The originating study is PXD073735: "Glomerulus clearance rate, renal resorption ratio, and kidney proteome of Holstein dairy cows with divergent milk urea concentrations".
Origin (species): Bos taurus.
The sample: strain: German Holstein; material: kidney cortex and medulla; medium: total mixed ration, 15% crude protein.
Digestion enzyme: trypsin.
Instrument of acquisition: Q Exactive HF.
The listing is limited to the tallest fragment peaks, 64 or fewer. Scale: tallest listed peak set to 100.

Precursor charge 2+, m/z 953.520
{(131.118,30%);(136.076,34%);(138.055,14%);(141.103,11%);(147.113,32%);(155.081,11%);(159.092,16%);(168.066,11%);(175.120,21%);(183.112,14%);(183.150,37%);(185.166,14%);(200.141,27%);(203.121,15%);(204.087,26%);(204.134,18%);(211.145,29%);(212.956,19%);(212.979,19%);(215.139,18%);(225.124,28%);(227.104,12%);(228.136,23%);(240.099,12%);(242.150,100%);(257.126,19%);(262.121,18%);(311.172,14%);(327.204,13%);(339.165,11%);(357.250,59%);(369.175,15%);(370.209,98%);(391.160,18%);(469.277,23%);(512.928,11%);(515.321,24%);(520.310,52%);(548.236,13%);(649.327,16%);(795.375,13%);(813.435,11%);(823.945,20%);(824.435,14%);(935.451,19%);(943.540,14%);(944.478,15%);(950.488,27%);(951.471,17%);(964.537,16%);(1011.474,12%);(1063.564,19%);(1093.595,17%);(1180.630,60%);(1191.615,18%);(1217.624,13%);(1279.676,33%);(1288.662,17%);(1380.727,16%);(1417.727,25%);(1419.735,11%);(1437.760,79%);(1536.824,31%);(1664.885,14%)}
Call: LQQVGTVSELW(+31.99)IYPIK
Probability correct: 85%
Chemical formula: C89H140N20O26
Cleavages seen: 11 of 15
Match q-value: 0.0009
Neutral mass: 1905.025 Da
Residues the ladder does not order: L1-Q2, L10-I12, P14-I15
Annotation:
{(131.118,30%) none;(136.076,34%) imm Y;(138.055,14%) none;(141.103,11%) none;(147.113,32%) y1+;(155.081,11%) none;(159.092,16%) imm W;(168.066,11%) none;(175.120,21%) none;(183.112,14%) none;(183.150,37%) int PI-CO;(185.166,14%) none;(200.141,27%) int QV-CO;(203.121,15%) none;(204.087,26%) none;(204.134,18%) none;(211.145,29%) int PI;(212.956,19%) none;(212.979,19%) none;(215.139,18%) none;(225.124,28%) b2-NH3+;(227.104,12%) none;(228.136,23%) int QV;(240.099,12%) none;(242.150,100%) b2+;(257.126,19%) int QQ;(262.121,18%) none;(311.172,14%) none;(327.204,13%) none;(339.165,11%) none;(357.250,59%) y3+;(369.175,15%) none;(370.209,98%) b3+;(391.160,18%) none;(469.277,23%) b4+;(512.928,11%) none;(515.321,24%) none;(520.310,52%) y4+;(548.236,13%) int SELW(+31.99);(649.327,16%) none;(795.375,13%) none;(813.435,11%) b8+;(823.945,20%) y14-H2O++;(824.435,14%) y14-NH3++;(935.451,19%) none;(943.540,14%) none;(944.478,15%) none;(950.488,27%) none;(951.471,17%) none;(964.537,16%) y7+;(1011.474,12%) none;(1063.564,19%) none;(1093.595,17%) y8+;(1180.630,60%) y9+;(1191.615,18%) none;(1217.624,13%) none;(1279.676,33%) y10+;(1288.662,17%) none;(1380.727,16%) y11+;(1417.727,25%) none;(1419.735,11%) y12-H2O+;(1437.760,79%) y12+;(1536.824,31%) y13+;(1664.885,14%) y14+}